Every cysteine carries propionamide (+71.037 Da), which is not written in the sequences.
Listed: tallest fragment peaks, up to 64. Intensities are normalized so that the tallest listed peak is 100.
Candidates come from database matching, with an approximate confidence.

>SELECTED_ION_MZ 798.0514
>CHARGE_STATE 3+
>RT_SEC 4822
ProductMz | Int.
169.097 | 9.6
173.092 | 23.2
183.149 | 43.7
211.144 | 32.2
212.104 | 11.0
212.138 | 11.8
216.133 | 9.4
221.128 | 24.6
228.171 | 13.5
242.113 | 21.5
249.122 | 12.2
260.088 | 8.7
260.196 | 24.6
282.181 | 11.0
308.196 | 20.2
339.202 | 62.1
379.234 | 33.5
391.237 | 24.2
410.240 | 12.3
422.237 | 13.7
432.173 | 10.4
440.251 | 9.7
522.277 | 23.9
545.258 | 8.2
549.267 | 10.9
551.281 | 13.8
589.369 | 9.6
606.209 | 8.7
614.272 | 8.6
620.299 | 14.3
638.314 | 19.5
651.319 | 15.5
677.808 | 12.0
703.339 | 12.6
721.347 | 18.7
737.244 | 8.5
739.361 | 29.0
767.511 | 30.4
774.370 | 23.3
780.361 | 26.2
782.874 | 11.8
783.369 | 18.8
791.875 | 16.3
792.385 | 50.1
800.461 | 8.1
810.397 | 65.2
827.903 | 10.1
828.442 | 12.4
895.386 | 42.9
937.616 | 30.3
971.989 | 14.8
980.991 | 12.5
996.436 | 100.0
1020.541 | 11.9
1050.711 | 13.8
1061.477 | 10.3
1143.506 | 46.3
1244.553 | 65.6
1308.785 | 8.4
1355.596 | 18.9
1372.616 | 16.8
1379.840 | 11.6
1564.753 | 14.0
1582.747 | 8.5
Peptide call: ATSN[Deamidated]GPPLAPLQTFTDEEMMIK
ID confidence: 0.95
Alternatives: none close
Molecular formula: C104H166N24O36S2
Precursor error: -0.6 ppm
Matched intensity: 74%
Bonds covered: 15 of 21
Protein: Short/branched chain specific acyl-CoA dehydrogenase, mitochondrial (ACADSB, Q5EAD4)
Taxon: Bos taurus
Peak labels: internal AP at 169.097, b2 at 173.092, internal PL-CO at 183.149, internal PL at 211.144, internal TF-CO at 221.128, b3-H2O at 242.113, internal TF at 249.122, internal SN[Deamidated]G at 260.088, y2 at 260.196, internal PLA at 282.181, internal PPL at 308.196, internal PLQ at 339.202, internal PPLA at 379.234, y3 at 391.237, internal APLQ at 410.240, b5 at 432.173, internal PLQT at 440.251, y4 at 522.277, internal PPLAPL at 589.369, y10-NH3^2 at 614.272, y5 at 651.319, y11-H2O^2 at 677.808, b8-H2O at 721.347, b8 at 739.361, y21^3 at 774.370, y6 at 780.361, y13-H2O^2 at 782.874, y13-NH3^2 at 783.369, y13^2 at 791.875, b9 at 810.397, y7 at 895.386, y17-H2O^2 at 971.989, y17^2 at 980.991, y8 at 996.436, b11 at 1020.541, y9 at 1143.506, y10 at 1244.553, y11-NH3 at 1355.596, y11 at 1372.616, y13 at 1582.747

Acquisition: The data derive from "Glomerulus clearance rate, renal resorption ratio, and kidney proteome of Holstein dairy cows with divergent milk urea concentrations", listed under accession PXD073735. The analysed material came from Bos taurus. Protease used: trypsin. These spectra were measured on Q Exactive HF.